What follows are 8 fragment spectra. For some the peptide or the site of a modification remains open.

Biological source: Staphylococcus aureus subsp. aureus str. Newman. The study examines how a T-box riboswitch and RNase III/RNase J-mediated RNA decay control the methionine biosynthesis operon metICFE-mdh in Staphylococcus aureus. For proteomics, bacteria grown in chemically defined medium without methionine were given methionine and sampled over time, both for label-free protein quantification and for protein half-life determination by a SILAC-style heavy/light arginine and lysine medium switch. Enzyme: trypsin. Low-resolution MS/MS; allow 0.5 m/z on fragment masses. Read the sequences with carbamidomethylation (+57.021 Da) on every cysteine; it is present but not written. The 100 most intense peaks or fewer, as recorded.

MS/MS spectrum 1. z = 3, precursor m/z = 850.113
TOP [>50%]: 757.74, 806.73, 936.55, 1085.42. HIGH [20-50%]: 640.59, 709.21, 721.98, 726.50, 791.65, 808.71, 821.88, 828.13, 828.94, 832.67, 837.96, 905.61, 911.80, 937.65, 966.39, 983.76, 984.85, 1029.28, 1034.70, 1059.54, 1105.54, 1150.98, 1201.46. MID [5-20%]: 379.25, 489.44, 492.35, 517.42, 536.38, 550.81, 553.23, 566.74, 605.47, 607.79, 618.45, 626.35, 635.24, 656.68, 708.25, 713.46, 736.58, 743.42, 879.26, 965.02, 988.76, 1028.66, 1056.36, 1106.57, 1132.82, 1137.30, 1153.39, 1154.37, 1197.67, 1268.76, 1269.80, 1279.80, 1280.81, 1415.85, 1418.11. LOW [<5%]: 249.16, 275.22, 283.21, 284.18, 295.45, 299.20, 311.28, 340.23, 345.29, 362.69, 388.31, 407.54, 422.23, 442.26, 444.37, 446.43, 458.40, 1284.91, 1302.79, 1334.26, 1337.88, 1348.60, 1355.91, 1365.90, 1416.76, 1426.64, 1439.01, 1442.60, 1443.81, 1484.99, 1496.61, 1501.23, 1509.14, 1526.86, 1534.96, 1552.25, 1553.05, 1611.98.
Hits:
  QRVWGVPLPVFYAEN[Deamidated]GEIIMTK (90%)
PTMs: deamidation on N15 | Chemical formula: C119H182N28O32S | Monoisotopic mass: 2547.3196 Da | Precursor neutral mass: 2547.317 Da
Peak annotations:
- b19++, 1085.42
- b8+, 936.55
- y14++, 806.73
- b13++, 757.74
- b20++, 1150.98
- y16++, 911.80
- b21++, 1201.46
- b11++, 640.59
- y7+, 791.65
- b6+, 726.50
- b18++, 1029.28
- b14++, 821.88
- y12++, 709.21
- b8+ 13C, 937.65
- b12++, 721.98
- b10+ or y20++, 1132.82
- y4+, 492.35
- y3+, 379.25
- y11-H2O++, 626.35
- y5+, 605.47
- y11++, 635.24
- b9++, 517.42
- b11+, 1279.80

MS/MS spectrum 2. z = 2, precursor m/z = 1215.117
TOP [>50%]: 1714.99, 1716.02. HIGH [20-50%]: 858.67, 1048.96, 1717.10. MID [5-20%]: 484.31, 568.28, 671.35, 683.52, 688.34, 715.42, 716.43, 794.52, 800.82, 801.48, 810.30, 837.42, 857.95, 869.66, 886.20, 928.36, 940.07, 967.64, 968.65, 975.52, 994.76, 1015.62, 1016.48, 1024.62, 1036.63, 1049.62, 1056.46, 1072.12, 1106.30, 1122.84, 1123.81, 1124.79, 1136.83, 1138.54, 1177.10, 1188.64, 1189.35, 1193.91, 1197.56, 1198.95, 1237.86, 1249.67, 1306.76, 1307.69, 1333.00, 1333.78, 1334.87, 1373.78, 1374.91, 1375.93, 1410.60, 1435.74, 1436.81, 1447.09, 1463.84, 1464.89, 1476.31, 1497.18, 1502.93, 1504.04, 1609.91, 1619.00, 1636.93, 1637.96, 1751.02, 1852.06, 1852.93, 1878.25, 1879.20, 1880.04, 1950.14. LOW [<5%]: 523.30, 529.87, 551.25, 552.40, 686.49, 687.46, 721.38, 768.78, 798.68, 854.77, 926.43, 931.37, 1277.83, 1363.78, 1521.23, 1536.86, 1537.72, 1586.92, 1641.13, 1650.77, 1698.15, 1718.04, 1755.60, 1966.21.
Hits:
  WFFAYPDEHIETVNTLTIPK[Label:13C(6)15N(2)] (99%)
PTMs: a heavy SILAC label on K20 | Chemical formula: C110[13C]6H165N23[15N]2O32 | Monoisotopic mass: 2428.2194 Da | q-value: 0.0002 | Precursor neutral mass: 2428.219 Da
Peak annotations:
- y15+, 1714.99
- y18++, 1048.96
- y13+, 1502.93
- y15++, 857.95
- y12+, 1373.78
- y16+, 1878.25
- y12+ 13C, 1374.91
- b5+, 715.42
- y13+ 13C, 1504.04
- y16+ 13C, 1879.20
- y9+, 994.76
- b8+, 1056.46
- b10+, 1306.76
- b11+, 1435.74
- b12+, 1536.86
- b4+, 552.40

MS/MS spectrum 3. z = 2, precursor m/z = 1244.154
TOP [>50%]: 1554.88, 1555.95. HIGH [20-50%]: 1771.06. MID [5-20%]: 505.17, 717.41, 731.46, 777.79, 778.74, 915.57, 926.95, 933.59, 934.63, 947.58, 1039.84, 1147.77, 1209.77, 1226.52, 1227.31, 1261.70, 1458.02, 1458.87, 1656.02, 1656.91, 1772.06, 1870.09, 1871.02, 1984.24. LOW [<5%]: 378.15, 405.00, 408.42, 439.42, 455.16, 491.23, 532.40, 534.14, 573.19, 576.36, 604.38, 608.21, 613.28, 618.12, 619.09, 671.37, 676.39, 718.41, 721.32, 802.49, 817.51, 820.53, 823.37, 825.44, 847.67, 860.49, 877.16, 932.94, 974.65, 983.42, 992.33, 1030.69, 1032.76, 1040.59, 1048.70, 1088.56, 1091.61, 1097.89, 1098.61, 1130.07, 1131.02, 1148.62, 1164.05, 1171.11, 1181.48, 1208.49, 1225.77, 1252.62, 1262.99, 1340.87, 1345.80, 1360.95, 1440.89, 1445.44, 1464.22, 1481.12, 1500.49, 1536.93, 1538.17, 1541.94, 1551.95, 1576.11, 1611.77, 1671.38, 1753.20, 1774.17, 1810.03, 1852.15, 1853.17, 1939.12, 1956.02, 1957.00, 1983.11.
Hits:
  YDIIIVDTPPVNTVTDAQLYAR[Label:13C(6)15N(4)] (99%)
PTMs: a heavy SILAC label on R22 | Chemical formula: C106[13C]6H177N23[15N]4O36 | Monoisotopic mass: 2486.2932 Da | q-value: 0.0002 | Precursor neutral mass: 2486.293 Da
Peak annotations:
- y14+, 1554.88
- y14+ 13C, 1555.95
- y16+, 1771.06
- b8+, 933.59
- y15+, 1656.02
- y13+, 1458.02
- y16+ 13C, 1772.06
- y8+, 947.58
- b6+, 717.41
- y17+, 1870.09
- y17+ 13C, 1871.02
- y19-H2O++, 1039.84
- b11+, 1226.52
- b8+ 13C, 934.63
- y10+, 1147.77
- y11+, 1261.70
- y15+ 13C, 1656.91
- b8-H2O+, 915.57
- y6+, 731.46
- y13+ 13C, 1458.87
- y17-H2O+, 1852.15
- b6+ 13C, 718.41
- b18+ 13C, 1957.00
- b18+, 1956.02
- b17-H2O+, 1810.03
- y12+, 1360.95
- y4+, 532.40
- y14-H2O+, 1536.93
- y13-NH3+, 1440.89
- y10+ 13C, 1148.62
- y18+, 1983.11
- b18-NH3+, 1939.12
- y19++, 1048.70
- b9+, 1030.69
- b12+, 1340.87

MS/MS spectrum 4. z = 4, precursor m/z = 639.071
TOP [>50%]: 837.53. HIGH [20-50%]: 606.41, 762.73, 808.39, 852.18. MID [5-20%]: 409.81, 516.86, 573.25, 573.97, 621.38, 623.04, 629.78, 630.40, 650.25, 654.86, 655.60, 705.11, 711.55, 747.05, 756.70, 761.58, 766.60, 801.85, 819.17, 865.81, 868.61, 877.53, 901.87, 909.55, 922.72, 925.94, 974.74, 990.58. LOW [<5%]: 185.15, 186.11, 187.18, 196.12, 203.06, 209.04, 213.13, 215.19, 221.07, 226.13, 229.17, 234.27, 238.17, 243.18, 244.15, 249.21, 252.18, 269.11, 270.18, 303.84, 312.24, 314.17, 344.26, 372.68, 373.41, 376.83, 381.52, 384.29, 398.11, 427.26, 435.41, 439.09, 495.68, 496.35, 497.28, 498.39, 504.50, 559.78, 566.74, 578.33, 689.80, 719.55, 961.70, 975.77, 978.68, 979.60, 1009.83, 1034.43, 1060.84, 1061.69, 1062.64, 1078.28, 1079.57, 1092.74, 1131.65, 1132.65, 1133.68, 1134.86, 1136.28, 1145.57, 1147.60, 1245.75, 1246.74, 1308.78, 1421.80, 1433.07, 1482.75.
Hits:
  MHEAHPDVDIYIAALDEK[Label:13C(6)15N(2)]LNDK[Label:13C(6)15N(2)] (99%)
PTMs: a heavy SILAC label on K18 and a heavy SILAC label on K22 | Chemical formula: C99[13C]12H173N25[15N]4O37S | Monoisotopic mass: 2552.2552 Da | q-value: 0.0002 | Precursor neutral mass: 2552.255 Da
Peak annotations:
- y21+++, 808.39
- b5+, 606.41
- y6+ or y20+++, 762.73
- y17+++, 650.25
- y20-H2O+++ or b20-NH3+++, 756.70
- y17++, 974.74
- y14++, 819.17
- b13++, 747.05
- b11++, 654.86
- y7+, 877.53
- b12++, 711.55
- y15++, 868.61
- y12++, 705.11
- y16++, 925.94
- y13++, 761.58
- y8+, 990.58
- b9++, 516.86
- b7++, 409.81
- y19+++, 719.55
- y10+, 1132.65
- b2+, 269.11
- a5+, 578.33
- y4+, 497.28
- b10+, 1145.57
- y9+, 1061.69
- b3+, 398.11
- y10+ 13C, 1133.68
- y9+ 13C, 1062.64

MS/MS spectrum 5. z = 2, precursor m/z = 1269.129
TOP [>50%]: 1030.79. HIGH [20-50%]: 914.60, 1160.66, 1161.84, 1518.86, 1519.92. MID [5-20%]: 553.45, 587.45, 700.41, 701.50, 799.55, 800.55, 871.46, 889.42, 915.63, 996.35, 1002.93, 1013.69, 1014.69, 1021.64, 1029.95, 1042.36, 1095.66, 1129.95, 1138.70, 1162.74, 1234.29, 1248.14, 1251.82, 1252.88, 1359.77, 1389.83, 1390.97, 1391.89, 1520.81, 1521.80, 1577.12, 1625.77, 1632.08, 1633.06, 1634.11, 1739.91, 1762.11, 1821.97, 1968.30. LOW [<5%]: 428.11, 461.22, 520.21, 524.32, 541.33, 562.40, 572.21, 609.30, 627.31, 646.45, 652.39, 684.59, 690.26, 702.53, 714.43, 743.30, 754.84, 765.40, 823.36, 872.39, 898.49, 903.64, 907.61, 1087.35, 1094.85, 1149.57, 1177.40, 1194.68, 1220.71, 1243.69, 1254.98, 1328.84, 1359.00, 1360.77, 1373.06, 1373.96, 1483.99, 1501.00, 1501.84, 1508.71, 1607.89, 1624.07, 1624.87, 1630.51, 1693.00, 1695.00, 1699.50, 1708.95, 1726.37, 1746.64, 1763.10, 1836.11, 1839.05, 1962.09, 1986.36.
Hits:
  VYSEPSNEIEQTFVDVFGEVLK[Label:13C(6)15N(2)] (99%)
PTMs: a heavy SILAC label on K22 | Chemical formula: C109[13C]6H173N23[15N]2O39 | Monoisotopic mass: 2536.2464 Da | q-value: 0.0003 | Precursor neutral mass: 2536.243 Da
Peak annotations:
- y13+, 1518.86
- y8+, 914.60
- y13+ 13C, 1519.92
- y10+, 1160.66
- y9+, 1013.69
- y7+, 799.55
- y9+ 13C, 1014.69
- y6+, 700.41
- y14+ 13C, 1633.06
- y18++, 1029.95
- y14+, 1632.08
- y8+ 13C, 915.63
- y12+, 1389.83
- y5+, 553.45
- b8-NH3+, 889.42
- b12-H2O+, 1359.77
- y13-NH3+, 1501.84
- y11-H2O+, 1243.69
- b4-H2O+, 461.22
- y17+, 1962.09

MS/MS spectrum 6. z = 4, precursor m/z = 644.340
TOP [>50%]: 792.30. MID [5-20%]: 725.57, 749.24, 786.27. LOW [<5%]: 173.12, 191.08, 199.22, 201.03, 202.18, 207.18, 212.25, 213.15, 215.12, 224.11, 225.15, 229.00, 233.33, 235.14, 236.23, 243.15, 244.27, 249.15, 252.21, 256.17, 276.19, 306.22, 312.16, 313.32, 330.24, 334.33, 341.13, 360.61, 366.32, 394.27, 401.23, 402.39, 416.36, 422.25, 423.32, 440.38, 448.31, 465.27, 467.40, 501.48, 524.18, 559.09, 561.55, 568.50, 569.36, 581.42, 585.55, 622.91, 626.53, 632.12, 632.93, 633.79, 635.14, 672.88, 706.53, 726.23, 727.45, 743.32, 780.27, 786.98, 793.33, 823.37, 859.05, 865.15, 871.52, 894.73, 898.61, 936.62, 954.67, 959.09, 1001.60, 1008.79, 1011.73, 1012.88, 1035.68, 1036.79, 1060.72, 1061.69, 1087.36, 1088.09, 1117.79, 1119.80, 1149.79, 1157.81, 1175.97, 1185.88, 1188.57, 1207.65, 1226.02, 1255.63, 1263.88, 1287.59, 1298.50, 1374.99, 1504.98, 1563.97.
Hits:
  SIEAGTVEINEAGR[Label:13C(6)15N(4)]K[Label:13C(6)15N(2)]PDLPFGGYK[Label:13C(6)15N(2)] (60%)
  another sequence or form (40%)
Precursor neutral mass: 2573.331 Da
Peak annotations:
- y22+++, 792.30
- y21+++, 749.24
- y20+++, 725.57
- y22-H2O+++, 786.27
- y19+++, 706.53

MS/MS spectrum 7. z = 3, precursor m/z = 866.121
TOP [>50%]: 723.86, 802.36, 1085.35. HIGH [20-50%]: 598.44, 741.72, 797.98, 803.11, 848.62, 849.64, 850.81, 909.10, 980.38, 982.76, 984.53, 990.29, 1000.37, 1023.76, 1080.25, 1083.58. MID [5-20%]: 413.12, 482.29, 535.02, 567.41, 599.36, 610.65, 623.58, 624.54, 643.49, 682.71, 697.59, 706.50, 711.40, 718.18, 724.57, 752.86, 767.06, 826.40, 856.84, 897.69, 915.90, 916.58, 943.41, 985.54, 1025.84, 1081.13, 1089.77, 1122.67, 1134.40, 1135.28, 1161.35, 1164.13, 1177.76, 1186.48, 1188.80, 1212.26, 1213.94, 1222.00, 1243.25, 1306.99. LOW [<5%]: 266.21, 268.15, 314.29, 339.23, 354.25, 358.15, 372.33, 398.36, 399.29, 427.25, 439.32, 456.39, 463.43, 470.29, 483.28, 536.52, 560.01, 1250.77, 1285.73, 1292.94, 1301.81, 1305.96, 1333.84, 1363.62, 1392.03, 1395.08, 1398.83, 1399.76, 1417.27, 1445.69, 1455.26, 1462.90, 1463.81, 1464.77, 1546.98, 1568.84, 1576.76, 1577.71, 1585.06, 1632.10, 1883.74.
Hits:
  FNSDASK[Label:13C(6)15N(2)]EEGIVLTISADLPFAQK[Label:13C(6)15N(2)] (90%)
PTMs: a heavy SILAC label on K7 and a heavy SILAC label on K24 | Chemical formula: C103[13C]12H182N24[15N]4O39 | Monoisotopic mass: 2595.3403 Da | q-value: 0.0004 | Precursor neutral mass: 2595.341 Da
Peak annotations:
- b19++, 1000.37
- y5+, 598.44
- y9+, 984.53
- b15-H2O++, 797.98
- b14-H2O++ or b14-NH3++, 741.72
- y9+ 13C, 985.54
- y7+, 826.40
- b18++, 943.41
- y8+, 897.69
- y6+, 711.40
- b23++, 1222.00
- y5+ 13C, 599.36
- b12++, 643.49
- b11+, 1186.48
- b5+, 535.02
- b13+, 1398.83
- b12+, 1285.73
- y3+, 354.25
- b13+ 13C, 1399.76

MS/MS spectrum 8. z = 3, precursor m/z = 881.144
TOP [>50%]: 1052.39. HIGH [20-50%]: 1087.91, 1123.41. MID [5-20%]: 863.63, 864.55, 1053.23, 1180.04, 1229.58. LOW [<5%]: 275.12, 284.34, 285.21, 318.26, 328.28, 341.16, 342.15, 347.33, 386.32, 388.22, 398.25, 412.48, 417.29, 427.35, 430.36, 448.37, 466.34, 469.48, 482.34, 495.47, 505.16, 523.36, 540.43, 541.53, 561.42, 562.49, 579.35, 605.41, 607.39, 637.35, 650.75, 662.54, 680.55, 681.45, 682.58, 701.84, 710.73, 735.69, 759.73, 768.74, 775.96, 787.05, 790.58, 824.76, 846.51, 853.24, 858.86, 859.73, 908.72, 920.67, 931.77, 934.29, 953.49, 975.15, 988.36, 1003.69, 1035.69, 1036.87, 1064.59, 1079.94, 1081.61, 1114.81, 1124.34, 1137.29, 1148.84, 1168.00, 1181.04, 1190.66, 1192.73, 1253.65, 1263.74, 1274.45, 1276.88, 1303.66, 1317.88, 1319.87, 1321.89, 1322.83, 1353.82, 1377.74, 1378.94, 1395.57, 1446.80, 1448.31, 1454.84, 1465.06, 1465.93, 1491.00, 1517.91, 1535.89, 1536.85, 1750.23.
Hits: unknown
Precursor neutral mass: 2640.410 Da